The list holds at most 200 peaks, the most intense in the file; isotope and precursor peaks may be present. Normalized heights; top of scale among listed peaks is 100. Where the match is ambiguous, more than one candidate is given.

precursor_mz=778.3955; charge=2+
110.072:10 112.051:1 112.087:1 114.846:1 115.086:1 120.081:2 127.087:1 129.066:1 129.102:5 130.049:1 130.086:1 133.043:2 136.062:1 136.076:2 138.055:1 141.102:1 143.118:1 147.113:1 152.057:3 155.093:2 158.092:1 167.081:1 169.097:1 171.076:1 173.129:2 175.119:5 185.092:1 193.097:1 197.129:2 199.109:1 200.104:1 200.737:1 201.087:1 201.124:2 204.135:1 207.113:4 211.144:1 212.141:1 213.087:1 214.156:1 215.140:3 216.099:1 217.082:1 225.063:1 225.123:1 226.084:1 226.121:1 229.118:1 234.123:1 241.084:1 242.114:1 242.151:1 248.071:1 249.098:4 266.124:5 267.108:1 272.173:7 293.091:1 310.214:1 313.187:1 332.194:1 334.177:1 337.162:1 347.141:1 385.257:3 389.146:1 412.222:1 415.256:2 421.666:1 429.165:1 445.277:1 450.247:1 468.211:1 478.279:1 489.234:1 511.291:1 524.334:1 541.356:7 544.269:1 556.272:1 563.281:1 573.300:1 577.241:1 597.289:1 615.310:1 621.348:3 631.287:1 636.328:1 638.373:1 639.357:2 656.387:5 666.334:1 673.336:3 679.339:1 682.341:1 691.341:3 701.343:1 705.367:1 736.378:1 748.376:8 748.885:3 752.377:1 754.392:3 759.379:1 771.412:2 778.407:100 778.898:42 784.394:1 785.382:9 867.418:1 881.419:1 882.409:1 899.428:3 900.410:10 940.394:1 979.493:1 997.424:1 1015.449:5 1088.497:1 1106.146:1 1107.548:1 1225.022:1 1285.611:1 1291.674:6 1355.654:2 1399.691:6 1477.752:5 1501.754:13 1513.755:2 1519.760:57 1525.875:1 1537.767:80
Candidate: ESSLRPDDDRIPR
How sure: very high
Elemental formula: C63H106N22O24
Monoisotopic mass: 1554.7750 Da
Precursor mass error: +0.9 ppm
Explained intensity: 13%
Bonds covered: 8 of 12
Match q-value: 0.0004
Protein match: Eukaryotic translation initiation factor 3 subunit A (Eif3a, P23116)
Location: 947-959
Taxon: Mus musculus
Precursor neutral mass: 1554.776 Da
Order not fixed by the main ion series: E1-S2, S3-R5, P6-D7
Fragment matches: 175.119 (y1), 272.173 (y2), 385.257 (y3), 541.356 (y4), 656.387 (y5), 771.412 (y6), 217.082 (b2), 573.300 (b5), 785.382 (b7), 900.410 (b8), 691.341 (b12++), 158.092 (y1-NH3), 524.334 (y4-NH3), 638.373 (y5-H2O), 639.357 (y5-NH3), 754.392 (y6-NH3), 705.367 (y12-NH3++), 556.272 (b5-NH3), 882.409 (b8-H2O), 997.424 (b9-H2O), 682.341 (b12-H2O++), 112.087 (imm(R-NH3))

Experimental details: The sample comes from Mus musculus. Sample details: strain: NOD; material: pancreatic islets. Proteins were subjected to digestion with trypsin. Run on timsTOF. Fragment peaks have been charge-reduced to 1+ wherever their charge could be determined.